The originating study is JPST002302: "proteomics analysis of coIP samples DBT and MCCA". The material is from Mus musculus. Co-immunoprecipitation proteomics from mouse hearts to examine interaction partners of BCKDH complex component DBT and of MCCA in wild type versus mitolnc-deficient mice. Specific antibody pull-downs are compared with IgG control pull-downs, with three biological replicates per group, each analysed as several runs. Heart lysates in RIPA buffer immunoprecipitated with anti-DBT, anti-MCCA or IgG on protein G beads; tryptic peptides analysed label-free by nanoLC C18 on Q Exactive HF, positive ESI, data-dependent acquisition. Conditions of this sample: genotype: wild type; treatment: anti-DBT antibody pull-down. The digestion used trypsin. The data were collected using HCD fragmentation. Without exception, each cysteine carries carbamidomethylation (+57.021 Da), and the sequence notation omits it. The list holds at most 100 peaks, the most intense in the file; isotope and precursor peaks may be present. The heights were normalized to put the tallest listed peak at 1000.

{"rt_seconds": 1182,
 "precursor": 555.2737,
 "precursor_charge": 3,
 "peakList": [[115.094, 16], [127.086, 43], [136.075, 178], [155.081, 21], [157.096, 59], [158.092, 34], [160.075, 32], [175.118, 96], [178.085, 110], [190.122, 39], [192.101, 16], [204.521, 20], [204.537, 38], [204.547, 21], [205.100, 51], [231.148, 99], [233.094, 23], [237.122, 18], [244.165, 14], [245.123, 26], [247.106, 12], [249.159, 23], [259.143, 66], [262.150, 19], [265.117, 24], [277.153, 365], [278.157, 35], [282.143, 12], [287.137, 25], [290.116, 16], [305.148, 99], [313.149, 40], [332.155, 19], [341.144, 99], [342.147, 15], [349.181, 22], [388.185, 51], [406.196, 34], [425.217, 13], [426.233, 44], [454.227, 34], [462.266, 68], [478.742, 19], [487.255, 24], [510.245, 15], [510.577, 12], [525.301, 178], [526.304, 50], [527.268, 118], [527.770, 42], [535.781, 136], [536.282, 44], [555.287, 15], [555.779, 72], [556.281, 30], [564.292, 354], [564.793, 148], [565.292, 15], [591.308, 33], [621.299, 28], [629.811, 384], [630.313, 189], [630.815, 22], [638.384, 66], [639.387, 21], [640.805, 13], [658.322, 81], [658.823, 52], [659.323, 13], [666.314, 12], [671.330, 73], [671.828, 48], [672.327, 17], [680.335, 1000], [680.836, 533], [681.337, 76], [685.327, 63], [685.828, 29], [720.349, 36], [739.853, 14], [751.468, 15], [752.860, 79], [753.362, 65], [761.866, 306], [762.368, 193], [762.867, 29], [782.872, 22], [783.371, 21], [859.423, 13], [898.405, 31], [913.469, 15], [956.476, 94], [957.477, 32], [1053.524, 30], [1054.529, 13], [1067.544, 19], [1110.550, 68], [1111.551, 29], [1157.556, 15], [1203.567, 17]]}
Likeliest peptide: [Acetyl]-VYTMGPPREELSSR
Certainty: 0.85
PTMs: acetylation on the N-terminus
Chemical formula: C71H114N20O24S
Precursor mass error: -2.6 ppm
Matched intensity: 79%
Cleavages seen: 12 of 13
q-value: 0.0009
Fragment annotation: [(127.086, "GP-CO internal"), (136.075, "imm Y"), (155.081, "GP internal"), (158.092, "y1-NH3+"), (175.118, "y1+"), (205.100, "TM-CO internal"), (233.094, "TM internal"), (237.122, "YT-CO internal"), (245.123, "y2-NH3+"), (247.106, "YT-H2O internal"), (262.150, "y2+"), (265.117, "YT internal"), (277.153, "a2+"), (278.157, "a2+ 13C"), (287.137, "b2-H2O+"), (290.116, "TMG internal"), (305.148, "b2+"), (332.155, "y3-NH3+"), (349.181, "y3+"), (388.185, "b3-H2O+"), (406.196, "b3+"), (462.266, "y4+"), (478.742, "y8-NH3++"), (487.255, "y8++"), (527.268, "y9-NH3++"), (527.770, "y9-NH3++ 13C"), (535.781, "y9++"), (536.282, "y9++ 13C"), (564.292, "y10++"), (564.793, "y10++ 13C"), (565.292, "y10++ 13C2"), (591.308, "y5+"), (621.299, "y11-NH3++"), (629.811, "y11++"), (630.313, "y11++ 13C"), (630.815, "y11++ 13C2"), (658.322, "b11++"), (658.823, "b11++ 13C"), (659.323, "b11++ 13C2"), (671.330, "y12-H2O++"), (671.828, "y12-H2O++ 13C"), (672.327, "y12-H2O++ 13C2"), (680.335, "y12++"), (680.836, "y12++ 13C"), (681.337, "y12++ 13C2"), (720.349, "y6+"), (752.860, "y13-H2O++"), (753.362, "y13-H2O++ 13C"), (761.866, "y13++"), (762.368, "y13++ 13C"), (762.867, "y13++ 13C2"), (859.423, "y7-NH3+"), (956.476, "y8-NH3+"), (957.477, "y8-NH3+ 13C"), (1053.524, "y9-NH3+"), (1054.529, "y9-NH3+ 13C"), (1110.550, "y10-NH3+"), (1111.551, "y10-NH3+ 13C")]